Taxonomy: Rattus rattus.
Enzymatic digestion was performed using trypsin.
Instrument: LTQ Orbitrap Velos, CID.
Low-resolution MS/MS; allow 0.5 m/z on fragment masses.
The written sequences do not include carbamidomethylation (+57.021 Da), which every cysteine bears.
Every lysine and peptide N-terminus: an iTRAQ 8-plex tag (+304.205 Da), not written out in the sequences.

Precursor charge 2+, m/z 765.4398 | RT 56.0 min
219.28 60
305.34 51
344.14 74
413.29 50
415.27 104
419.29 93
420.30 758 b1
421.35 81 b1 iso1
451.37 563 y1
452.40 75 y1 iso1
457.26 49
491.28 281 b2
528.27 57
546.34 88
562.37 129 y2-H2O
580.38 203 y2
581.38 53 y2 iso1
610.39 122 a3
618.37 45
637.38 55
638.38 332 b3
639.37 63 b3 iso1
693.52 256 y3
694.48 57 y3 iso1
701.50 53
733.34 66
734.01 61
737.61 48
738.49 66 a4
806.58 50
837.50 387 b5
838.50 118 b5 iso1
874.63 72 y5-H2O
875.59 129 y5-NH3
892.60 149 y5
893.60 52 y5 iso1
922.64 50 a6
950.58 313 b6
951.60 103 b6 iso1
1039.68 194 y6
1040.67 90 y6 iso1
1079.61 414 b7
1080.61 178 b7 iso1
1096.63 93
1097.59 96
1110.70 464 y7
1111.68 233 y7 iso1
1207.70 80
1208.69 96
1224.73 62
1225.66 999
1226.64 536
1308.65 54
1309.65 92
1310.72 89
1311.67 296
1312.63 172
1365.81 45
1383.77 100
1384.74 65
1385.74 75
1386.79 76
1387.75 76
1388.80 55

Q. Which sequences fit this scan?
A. DAFQALEK [99%]

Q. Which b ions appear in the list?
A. b1, b2, b3, b5, b6 and b7.

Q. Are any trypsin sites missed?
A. No missed sites.